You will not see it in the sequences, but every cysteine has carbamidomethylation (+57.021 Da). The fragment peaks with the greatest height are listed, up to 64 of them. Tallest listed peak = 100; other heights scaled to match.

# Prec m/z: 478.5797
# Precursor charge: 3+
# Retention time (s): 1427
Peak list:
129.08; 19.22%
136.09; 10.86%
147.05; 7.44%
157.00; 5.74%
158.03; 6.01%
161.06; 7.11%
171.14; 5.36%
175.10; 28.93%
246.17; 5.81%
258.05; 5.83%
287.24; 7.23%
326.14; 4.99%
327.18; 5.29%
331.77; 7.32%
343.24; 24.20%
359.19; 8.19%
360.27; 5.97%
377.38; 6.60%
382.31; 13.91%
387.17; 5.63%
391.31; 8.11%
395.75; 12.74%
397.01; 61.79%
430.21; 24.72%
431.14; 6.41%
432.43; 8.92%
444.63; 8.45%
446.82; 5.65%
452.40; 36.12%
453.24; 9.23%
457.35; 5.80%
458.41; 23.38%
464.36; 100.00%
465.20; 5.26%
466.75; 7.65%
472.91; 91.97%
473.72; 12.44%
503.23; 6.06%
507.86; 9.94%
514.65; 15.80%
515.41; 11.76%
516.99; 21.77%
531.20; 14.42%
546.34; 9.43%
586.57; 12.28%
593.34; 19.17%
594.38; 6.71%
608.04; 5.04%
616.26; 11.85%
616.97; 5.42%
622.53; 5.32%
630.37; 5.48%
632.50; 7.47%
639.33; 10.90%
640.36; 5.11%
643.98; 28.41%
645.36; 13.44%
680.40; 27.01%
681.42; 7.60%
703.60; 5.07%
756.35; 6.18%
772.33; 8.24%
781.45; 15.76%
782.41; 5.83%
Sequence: (+43.01)-SDREIQYRPAR (very low)
Assigned peaks: precursor-H2O 3+ at 472.91 | y9 3+ or b9 3+ at 397.01 | y7 2+ at 452.40 | y1 at 175.10 | y3 at 343.24 | y8 2+ at 516.99 | b4 at 531.20 | y6 2+ at 395.75 | immonium Y at 136.09 | b8 2+ at 546.34 | b6 at 772.33 | y5 2+ at 331.77 | y1-NH3 at 158.03 | b10 2+ at 630.37 | y3-NH3 at 326.14

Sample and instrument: Species in the dataset: Rhizobium sp. Leaf68 and Sphingomonas sp. Leaf257. The peptides result from digestion with trypsin. Data were collected with HCD fragmentation on Orbitrap Fusion. Low-resolution MS/MS; allow 0.5 m/z on fragment masses.